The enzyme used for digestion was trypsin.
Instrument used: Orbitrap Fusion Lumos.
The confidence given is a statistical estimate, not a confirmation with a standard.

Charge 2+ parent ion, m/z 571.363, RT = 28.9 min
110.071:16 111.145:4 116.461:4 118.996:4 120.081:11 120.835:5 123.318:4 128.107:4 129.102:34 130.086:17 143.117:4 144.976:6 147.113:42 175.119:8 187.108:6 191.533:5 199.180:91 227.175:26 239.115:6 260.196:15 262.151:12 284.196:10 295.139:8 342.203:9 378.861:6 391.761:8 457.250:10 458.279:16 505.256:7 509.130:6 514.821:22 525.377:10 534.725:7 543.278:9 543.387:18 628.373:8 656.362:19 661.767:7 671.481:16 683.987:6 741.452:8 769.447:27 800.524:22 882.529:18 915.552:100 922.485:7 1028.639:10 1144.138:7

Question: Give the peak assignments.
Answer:
147.11,y1+ +K
260.20,y2+ +I
543.39,y5+ +GIL
671.48,y6+ +K
800.52,y7+ +E
915.55,y8+ +D
458.28,y8++
1028.64,y9+ +I
514.82,y9++
227.18,b2+ +LI
342.20,b3+ +D
656.36,b6+ +EKG
769.45,b7+ +I
882.53,b8+ +L
129.10,y1-H2O+
130.09,y1-NH3+
391.76,y7-H2O++
199.18,a2+
741.45,a7+
284.20,int. GIL

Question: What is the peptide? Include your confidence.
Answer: LIDEKGILIK
Assignment confidence: near certain, 99%

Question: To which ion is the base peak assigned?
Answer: m/z 915.552 is labelled y8+, which refers to the last 8 residues (DEKGILIK), charge 1+.

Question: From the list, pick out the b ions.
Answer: b2, b3, b6, b7 and b8.

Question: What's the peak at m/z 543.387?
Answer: m/z 543.387 is identified as y5+, representing the last 5 residues (GILIK), charge 1+.

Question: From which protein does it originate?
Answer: Uncharacterized protein (Fjoh_0601, A5FMD1), residues 1549 to 1558.